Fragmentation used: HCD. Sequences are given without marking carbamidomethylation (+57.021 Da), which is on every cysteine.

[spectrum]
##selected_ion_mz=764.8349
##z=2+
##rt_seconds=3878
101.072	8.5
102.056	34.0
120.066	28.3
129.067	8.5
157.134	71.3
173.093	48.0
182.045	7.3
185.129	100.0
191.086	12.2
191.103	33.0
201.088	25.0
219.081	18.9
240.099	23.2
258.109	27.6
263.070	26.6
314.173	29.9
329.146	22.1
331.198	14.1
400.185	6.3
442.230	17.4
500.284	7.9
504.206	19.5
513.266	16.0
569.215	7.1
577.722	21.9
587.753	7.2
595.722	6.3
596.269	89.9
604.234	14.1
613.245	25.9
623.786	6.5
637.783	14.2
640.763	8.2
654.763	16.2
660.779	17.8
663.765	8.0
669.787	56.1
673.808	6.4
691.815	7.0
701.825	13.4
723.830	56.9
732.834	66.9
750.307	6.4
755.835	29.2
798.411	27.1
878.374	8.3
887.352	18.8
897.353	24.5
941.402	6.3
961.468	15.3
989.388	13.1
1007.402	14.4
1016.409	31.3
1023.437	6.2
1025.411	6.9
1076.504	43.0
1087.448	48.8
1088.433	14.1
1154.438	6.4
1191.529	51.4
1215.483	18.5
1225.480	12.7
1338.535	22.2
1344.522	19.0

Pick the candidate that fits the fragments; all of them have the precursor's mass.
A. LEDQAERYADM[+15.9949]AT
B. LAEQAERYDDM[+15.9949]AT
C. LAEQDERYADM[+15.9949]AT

B
The b and y ions that match come to 6 for A, 17 for B and 12 for C.

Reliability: confident, 99%
Explained peaks:
  101.072 imm(Q)
  102.056 y1-H2O
  120.066 y1
  157.134 a2
  173.093 y2-H2O
  185.129 b2
  191.086 internal-M[+15.9949]A-CO
  191.103 y2
  201.088 internal-AE
  219.081 internal-M[+15.9949]A
  240.099 internal-EQ-H2O
  258.109 internal-EQ
  263.070 internal-DM[+15.9949]
  314.173 b3
  329.146 internal-AEQ
  400.185 internal-AEQA
  442.230 b4
  513.266 b5
  587.753 b10-NH3++
  596.269 b10++
  660.779 b11-H2O++
  663.765 y11-H2O++
  669.787 b11++
  732.834 precursor-CH4SO++
  755.835 precursor-H2O++
  798.411 b7
  887.352 y7
  961.468 b8
  1016.409 y8
  1023.437 y9-CH4SO
  1076.504 b9
  1087.448 y9
  1191.529 b10
  1215.483 y10
  1344.522 y11